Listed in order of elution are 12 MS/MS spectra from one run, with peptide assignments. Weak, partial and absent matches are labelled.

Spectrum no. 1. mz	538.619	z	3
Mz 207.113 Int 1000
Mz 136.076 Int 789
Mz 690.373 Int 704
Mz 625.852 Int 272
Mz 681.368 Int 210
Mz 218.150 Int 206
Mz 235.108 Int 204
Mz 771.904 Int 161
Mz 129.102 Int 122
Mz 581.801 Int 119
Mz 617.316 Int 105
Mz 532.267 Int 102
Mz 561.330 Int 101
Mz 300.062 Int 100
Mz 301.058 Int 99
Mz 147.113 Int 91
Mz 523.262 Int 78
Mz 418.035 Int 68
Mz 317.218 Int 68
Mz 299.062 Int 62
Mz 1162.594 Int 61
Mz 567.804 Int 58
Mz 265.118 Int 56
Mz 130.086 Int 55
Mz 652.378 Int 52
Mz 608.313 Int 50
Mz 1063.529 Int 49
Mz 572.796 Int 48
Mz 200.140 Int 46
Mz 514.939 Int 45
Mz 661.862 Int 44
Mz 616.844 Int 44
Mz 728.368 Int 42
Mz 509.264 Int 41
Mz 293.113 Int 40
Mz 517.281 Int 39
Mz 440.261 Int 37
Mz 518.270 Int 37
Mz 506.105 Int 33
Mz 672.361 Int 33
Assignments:
y1 +K	147.113
y2 +A	218.150
y3 +V	317.218
y6 +PTH	652.378
y8++ +AR	440.261
y9++ +K(gg)	561.330
y10++ +E	625.852
y11++ +E	690.373
y12++ +Y	771.904
y12+++	514.939
b2 +AY	235.108
y1-H2O	129.102
y1-NH3	130.086
y2-H2O	200.140
y10-H2O++	616.844
y11-H2O++	681.368
a2	207.113
internal-YE-CO	265.118
internal-YE	293.113
immonium Y	136.076
Top candidate: AYEEK(gg)ARPTHVAK (99%)
Intensity explained: 77%
From protein: Hexose carrier protein (A0A0F7SP73)

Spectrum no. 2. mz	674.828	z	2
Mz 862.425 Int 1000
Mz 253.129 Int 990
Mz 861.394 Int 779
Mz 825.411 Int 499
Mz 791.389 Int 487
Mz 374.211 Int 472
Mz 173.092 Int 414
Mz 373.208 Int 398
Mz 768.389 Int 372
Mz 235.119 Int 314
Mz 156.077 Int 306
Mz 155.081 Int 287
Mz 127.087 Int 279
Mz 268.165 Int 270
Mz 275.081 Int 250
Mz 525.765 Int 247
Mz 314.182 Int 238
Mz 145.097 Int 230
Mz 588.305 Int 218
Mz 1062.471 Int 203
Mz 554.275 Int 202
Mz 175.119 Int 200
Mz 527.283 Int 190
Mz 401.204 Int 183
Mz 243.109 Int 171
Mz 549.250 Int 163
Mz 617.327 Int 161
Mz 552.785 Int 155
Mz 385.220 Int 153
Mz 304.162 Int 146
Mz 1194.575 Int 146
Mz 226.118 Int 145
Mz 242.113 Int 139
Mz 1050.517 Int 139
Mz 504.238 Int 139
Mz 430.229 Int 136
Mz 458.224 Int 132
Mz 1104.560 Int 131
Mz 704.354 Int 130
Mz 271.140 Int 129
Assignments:
y5	549.250
y8 +PNT	861.394
y10 +SN	1062.471
b2 +AT	173.092
b4 +LS	373.208
b2-H2O	155.081
b3-H2O	268.165
a2	145.097
Top candidate: ATLSNPNTSDEAK selected as M+1 (80%)

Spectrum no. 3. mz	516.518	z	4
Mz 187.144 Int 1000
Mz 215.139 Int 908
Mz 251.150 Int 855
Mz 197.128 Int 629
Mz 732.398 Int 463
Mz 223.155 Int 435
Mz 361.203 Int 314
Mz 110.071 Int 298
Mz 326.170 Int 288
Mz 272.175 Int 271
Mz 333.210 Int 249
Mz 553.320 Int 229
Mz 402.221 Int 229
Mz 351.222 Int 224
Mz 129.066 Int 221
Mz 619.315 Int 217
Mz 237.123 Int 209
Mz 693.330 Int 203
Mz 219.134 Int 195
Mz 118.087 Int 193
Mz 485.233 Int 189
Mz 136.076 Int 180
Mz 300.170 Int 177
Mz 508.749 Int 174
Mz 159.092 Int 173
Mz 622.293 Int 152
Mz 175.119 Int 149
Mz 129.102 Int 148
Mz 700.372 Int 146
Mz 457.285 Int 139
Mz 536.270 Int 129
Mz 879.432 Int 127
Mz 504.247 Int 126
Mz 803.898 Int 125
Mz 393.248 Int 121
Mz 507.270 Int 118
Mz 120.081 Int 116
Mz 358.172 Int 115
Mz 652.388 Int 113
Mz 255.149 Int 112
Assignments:
y1 +V	118.087
y2 +T	219.134
y4 +HE	485.233
y5 +H	622.293
y6 +A	693.330
y8 +SV	879.432
y10++ +GA	504.247
y13++ +K(gg)DK(gg)	803.898
y13+++	536.270
b3-H2O	326.170
a2	215.139
immonium H	110.071
Top candidate: EITIK(gg)DK(gg)GASVAHHETV (90%)
Intensity explained: 28%
From protein: Mfs monosaccharide transporter (A0A0F7ST99)

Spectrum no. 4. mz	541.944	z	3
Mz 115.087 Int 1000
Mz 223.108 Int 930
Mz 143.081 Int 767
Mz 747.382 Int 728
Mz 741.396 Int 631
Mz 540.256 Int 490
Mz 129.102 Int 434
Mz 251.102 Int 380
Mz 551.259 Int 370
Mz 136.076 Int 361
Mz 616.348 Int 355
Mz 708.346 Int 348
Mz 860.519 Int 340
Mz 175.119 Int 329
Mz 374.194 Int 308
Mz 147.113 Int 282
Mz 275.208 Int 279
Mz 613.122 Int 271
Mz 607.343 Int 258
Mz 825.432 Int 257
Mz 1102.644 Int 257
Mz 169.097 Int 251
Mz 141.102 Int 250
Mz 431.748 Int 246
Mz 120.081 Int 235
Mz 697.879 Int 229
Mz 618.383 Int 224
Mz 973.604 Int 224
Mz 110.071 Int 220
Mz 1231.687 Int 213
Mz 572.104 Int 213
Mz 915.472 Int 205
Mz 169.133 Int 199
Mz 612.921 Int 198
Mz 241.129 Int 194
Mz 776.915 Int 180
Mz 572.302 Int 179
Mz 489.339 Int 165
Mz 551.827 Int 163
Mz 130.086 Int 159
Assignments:
y1 +R	175.119
y5	551.259
y7 +PV	747.382
y7++	374.194
y9 +PA	915.472
b5	540.256
b7 +PA	708.346
immonium H	110.071
immonium F	120.081
Top candidate: HFSPAPAPAPVSGMTR selected as M+1 (90%)
Intensity explained: 24%
From protein: Uncharacterized protein (A0A0F7SF53)

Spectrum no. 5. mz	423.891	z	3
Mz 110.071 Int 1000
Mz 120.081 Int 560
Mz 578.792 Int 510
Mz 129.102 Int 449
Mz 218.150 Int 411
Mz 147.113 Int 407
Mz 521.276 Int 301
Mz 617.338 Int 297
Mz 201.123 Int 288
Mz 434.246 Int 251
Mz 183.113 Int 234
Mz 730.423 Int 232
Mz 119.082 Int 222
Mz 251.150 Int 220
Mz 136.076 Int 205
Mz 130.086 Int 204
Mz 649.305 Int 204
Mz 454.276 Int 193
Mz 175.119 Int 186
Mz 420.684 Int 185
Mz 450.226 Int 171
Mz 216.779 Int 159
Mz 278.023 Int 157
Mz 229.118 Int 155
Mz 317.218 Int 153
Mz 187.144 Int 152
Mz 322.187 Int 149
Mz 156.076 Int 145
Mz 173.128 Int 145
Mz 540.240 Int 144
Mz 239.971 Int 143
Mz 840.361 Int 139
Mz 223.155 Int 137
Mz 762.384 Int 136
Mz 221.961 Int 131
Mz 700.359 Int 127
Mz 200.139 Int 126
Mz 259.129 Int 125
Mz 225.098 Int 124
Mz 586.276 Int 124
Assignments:
y1 +K	147.113
y2 +A	218.150
y3 +V	317.218
y4 +H	454.276
y5 +Y	617.338
y6 +L	730.423
y7++ +H	434.246
y9++ +SS	521.276
y10++ +D	578.792
b2 +LD	229.118
b5 +SSH	540.240
y1-H2O	129.102
y1-NH3	130.086
y2-H2O	200.139
a2	201.123
internal-HL-CO	223.155
internal-SH	225.098
internal-HL	251.150
immonium H	110.071
immonium Y	136.076
Top candidate: LDSSHLYHVAK (99%)
Intensity explained: 62%
From protein: Dihydrolipoyl dehydrogenase (A0A0F7SML6)

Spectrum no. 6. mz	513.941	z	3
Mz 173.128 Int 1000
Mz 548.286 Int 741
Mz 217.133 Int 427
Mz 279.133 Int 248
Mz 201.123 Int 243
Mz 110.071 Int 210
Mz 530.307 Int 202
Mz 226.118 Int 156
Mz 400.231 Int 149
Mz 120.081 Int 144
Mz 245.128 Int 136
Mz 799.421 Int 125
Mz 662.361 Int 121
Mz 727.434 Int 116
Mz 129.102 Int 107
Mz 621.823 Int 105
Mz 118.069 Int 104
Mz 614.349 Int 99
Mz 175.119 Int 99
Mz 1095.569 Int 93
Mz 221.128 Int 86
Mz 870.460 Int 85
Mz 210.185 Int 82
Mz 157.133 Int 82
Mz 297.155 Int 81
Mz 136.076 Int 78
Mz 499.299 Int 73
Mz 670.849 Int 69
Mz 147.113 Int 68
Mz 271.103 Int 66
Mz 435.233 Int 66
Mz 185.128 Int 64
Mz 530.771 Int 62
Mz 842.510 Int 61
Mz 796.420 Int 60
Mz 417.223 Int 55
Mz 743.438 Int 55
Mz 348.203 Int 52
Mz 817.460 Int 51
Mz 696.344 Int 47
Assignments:
y1 +R	175.119
y3 +PQ	400.231
y4 +V	499.299
y5 +Y	662.361
y6 +H	799.421
y7 +A	870.460
y9 +PQ	1095.569
y9++	548.286
y10++ +F	621.823
b2 +SL	201.123
a2	173.128
internal-PF-CO	217.133
internal-PQ	226.118
internal-PF	245.128
internal-PQA	297.155
internal-PQAHYV	696.344
immonium H	110.071
immonium F	120.081
immonium Y	136.076
Top candidate: SLPFPQAHYVPQR (99%)
Intensity explained: 69%
From protein: Translocase of outer mitochondrial membrane complex, subunit TOM37/Metaxin 1 (A0A0F7SVI3)

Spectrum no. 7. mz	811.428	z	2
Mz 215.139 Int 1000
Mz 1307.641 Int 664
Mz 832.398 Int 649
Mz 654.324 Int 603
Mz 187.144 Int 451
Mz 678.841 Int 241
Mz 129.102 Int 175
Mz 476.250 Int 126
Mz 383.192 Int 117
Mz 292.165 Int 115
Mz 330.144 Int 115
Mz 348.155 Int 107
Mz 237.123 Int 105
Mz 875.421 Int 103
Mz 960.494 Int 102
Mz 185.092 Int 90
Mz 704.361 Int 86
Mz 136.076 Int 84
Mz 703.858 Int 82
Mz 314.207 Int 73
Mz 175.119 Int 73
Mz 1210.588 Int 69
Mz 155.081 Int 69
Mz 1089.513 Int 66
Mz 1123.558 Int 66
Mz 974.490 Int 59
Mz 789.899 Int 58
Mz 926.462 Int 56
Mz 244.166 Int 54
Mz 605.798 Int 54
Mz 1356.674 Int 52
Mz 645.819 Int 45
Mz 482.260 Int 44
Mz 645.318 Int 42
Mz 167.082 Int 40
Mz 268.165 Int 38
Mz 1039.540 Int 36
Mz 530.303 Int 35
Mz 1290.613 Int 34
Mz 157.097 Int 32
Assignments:
y1 +R	175.119
y6	832.398
y7 +K	960.494
y8 +Y	1123.558
y9 +S	1210.588
y9++	605.798
y10 +P	1307.641
y10++	654.324
y11++ +V	703.858
b2 +TL	215.139
b3 +V	314.207
y10-NH3	1290.613
y10-H2O++	645.318
a2	187.144
internal-PS-CO	157.097
internal-PS-H2O	167.082
internal-PS	185.092
internal-YK	292.165
internal-PSY-H2O	330.144
internal-PSY	348.155
internal-PSYK	476.250
immonium Y	136.076
y10-H2O++ isotope	645.819
y11++ isotope	704.361
Top candidate: TLVPSYKPAYYYR selected as M+1 (99%)
Intensity explained: 79%
From protein: Uncharacterized protein (A0A0F7SM81)

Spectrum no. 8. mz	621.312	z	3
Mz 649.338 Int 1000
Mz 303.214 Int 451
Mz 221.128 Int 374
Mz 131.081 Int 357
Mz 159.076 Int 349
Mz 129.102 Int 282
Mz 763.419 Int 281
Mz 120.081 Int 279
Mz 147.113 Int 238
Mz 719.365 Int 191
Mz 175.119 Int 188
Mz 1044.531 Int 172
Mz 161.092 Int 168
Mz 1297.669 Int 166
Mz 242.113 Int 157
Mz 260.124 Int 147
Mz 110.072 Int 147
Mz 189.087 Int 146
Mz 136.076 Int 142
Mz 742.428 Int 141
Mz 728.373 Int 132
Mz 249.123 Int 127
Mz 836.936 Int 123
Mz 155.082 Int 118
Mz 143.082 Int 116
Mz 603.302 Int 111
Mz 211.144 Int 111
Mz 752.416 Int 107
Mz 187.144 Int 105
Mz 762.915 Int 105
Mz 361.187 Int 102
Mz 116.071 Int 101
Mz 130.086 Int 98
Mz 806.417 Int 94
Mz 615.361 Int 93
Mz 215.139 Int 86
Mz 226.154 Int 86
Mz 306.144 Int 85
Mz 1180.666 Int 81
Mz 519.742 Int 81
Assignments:
y1 +K	147.113
y5	615.361
y6 +H	752.416
y8 +YE	1044.531
y11 +PGV	1297.669
y11++	649.338
y13++ +GT	728.373
b2 +SA	159.076
b3 +T	260.124
y1-H2O	129.102
y1-NH3	130.086
y13-H2O++	719.365
b3-H2O	242.113
a2	131.081
internal-PG	155.082
internal-TF-CO	221.128
internal-TF	249.123
internal-TFG	306.144
immonium H	110.072
immonium F	120.081
immonium Y	136.076
Top candidate: SATFGTPGVYEHAHFLK (99%)
Intensity explained: 64%
From protein: NADH-dehydrogenase (Ubiquinone) (A0A0F7SRV2)

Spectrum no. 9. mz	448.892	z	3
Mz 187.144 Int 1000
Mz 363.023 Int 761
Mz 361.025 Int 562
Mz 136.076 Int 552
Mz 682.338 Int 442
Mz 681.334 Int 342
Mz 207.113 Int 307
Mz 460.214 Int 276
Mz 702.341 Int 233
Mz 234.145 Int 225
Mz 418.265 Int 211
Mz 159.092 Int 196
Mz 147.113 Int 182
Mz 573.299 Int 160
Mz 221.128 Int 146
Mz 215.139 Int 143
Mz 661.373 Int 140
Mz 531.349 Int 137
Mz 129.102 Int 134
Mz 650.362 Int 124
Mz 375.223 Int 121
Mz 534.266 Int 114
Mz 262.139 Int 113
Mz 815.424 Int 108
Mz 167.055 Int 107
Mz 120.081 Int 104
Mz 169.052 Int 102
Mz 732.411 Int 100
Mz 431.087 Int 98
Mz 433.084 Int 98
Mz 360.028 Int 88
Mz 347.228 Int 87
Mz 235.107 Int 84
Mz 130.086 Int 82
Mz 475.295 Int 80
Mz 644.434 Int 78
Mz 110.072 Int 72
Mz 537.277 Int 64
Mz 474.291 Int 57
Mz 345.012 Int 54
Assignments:
y1 +K	147.113
y9++	537.277
y1-H2O	129.102
y1-NH3	130.086
immonium H	110.072
immonium F	120.081
Top candidate: PSSHPSFVDMIK (60%)

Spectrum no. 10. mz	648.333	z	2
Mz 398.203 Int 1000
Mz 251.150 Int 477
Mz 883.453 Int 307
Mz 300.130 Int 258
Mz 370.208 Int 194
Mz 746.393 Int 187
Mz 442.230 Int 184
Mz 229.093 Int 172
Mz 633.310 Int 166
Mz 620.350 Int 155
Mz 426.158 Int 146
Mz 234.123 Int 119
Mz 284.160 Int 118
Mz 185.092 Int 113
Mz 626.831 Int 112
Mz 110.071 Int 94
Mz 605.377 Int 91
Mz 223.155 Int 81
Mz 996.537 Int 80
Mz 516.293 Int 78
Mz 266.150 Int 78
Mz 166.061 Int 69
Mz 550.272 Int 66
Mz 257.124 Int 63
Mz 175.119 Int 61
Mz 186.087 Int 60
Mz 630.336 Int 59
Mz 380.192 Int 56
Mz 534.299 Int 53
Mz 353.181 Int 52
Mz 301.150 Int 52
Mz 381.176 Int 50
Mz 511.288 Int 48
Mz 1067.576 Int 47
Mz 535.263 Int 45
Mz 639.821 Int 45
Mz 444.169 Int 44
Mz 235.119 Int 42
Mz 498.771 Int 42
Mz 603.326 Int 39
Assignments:
y1 +R	175.119
y5	633.310
y6 +I	746.393
y7 +H	883.453
y7++	442.230
y8 +I	996.537
y8++	498.771
y9 +A	1067.576
b2 +(carb)-GQ	229.093
b3 +A	300.130
b5 +IH	550.272
precursor-NH3++	639.821
immonium H	110.071
Top candidate: (carb)-GQAIHINWTGR (85%)
Intensity explained: 33%
From protein: 6-phosphogluconate dehydrogenase, decarboxylating (A0A0F7SL06)

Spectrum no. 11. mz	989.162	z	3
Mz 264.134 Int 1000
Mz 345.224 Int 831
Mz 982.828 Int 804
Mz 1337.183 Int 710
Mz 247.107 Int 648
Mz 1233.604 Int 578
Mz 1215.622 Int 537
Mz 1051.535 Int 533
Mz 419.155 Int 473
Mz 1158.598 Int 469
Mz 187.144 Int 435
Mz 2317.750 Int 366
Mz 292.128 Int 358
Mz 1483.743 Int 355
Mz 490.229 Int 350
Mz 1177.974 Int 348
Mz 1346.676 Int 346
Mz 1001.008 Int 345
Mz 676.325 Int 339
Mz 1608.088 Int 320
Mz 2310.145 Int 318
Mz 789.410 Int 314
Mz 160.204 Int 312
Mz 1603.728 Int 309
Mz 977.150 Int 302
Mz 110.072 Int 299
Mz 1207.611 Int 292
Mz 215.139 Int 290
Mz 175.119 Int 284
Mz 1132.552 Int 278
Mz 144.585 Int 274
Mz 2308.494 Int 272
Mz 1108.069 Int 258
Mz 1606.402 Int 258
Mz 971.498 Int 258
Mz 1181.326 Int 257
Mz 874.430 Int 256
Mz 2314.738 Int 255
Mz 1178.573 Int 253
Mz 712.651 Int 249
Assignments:
y1 +R	175.119
y3 +GI	345.224
y6 +SED	676.325
y7 +L	789.410
y10 +SQQ	1132.552
y11 +T	1233.604
y12 +I	1346.676
y13 +H	1483.743
y16++ +FQK(gg)	1001.008
y17++ +T	1051.535
y18++ +L	1108.069
y19++ +T	1158.598
y20++ +N	1215.622
y23++ +SGV	1337.183
b2 +QY	292.128
b4-NH3	419.155
a2	264.134
precursor-H2O+++	982.828
internal-TL-CO	187.144
internal-TL	215.139
immonium H	110.072
Top candidate: QYSGVNTLTFQK(gg)HITSQQLSEDGIR selected as M+1 (85%); else Q(deam)YSGVNTLTFQK(gg)HITSQQLSEDGIR (10%)
The 1 Da shift has two readings: isotope or deamidation.
Intensity explained: 63%
From protein: Histidine biosynthesis trifunctional protein (A0A0F7SME1)

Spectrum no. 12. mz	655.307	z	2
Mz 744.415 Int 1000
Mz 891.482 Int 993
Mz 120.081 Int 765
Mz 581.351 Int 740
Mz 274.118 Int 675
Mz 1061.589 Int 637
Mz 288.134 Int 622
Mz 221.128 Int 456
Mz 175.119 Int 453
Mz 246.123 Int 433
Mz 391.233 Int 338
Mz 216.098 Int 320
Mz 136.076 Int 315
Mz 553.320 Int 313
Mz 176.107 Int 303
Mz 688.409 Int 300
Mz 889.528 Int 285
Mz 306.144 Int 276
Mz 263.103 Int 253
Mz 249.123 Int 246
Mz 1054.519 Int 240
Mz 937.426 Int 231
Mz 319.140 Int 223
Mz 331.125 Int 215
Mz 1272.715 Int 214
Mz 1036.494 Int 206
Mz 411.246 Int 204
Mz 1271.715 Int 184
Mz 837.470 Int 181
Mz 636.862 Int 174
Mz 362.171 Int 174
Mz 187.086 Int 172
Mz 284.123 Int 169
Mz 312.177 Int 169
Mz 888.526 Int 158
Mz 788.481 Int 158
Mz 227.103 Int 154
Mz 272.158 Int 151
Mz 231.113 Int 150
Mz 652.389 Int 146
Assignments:
y2 +HY	319.140
y8	937.426
y9 +V	1036.494
b2 +SW	274.118
a2	246.123
immonium Y	136.076
Top candidate: SWVTDLSTTHY (70%)

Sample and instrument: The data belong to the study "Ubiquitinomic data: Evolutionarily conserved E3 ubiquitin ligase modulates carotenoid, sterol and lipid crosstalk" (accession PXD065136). Organism: Phaffia rhodozyma. The peptides come from proteins digested with trypsin. Setup: Q Exactive HF-X, HCD.